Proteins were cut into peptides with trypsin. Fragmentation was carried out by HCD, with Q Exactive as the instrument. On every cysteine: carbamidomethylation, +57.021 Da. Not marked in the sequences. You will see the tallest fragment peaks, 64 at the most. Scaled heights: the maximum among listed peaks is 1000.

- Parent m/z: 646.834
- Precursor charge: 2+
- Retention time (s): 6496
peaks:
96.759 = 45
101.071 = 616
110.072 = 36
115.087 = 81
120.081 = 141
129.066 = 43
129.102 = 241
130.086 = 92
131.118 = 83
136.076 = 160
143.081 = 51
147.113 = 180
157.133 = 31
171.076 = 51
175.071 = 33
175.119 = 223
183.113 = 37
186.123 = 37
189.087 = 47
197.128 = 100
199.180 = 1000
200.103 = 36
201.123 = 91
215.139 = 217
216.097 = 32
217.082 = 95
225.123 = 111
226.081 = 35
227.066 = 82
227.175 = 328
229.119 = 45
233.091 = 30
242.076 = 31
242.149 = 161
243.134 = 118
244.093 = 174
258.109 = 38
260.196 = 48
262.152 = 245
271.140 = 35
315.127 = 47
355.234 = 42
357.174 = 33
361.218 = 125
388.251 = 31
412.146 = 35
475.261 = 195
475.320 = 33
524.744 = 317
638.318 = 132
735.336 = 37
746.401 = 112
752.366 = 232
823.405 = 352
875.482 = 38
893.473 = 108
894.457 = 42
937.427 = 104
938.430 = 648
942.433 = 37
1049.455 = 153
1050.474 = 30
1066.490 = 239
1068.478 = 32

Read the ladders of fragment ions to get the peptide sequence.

Precursor record: m/z 646.834 | charge 2+ | neutral mass 1291.653 Da.

y ions: C-terminus first, starting mass water plus a proton (19.018):
y1 175.119: +156.101 = R
y2 262.152: +87.033 = S
y3 361.218: +99.066 = V
y4 475.261: +114.043 = N
y5 638.318: +163.057 = Y
y6 752.366: +114.048 = N
y7 823.405: +71.039 = A
y8 938.430: +115.025 = D
y9 1066.490: +128.060 = Q
Going from the last y ion to the whole peptide (MH+): 226.17 = maybe L/I + L/I

b series | from N-terminus | start H+ (1.007):
b2 227.175: +226.168 = maybe L/I + L/I
b3 355.234: +128.059 = Q

Together the steps give <226.168>QDANYNVSR, with each open stretch written as its mass.

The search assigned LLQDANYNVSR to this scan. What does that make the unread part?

The gap of 226.168 is LL, calculated 226.168.
Whole peptide: calculated 1291.652 Da, measured 1291.653.

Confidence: confident, 99%
What each peak is: 199.18 is a(2), 938.43 is y(8), 101.07 is imm Q, 823.41 is y(7), 227.18 is b(2), 524.74 is y(9)-H2O++, 262.15 is y(2), 1066.49 is y(9), 752.37 is y(6), 175.12 is y(1), 475.26 is y(4), 244.09 is int. QD, 242.15 is int. LQ, 136.08 is imm Y, 1049.46 is y(9)-NH3, 638.32 is y(5), 361.22 is y(3), 355.23 is b(3), 735.34 is y(6)-NH3, 357.17 is int. LQD, 216.10 is int. QD-CO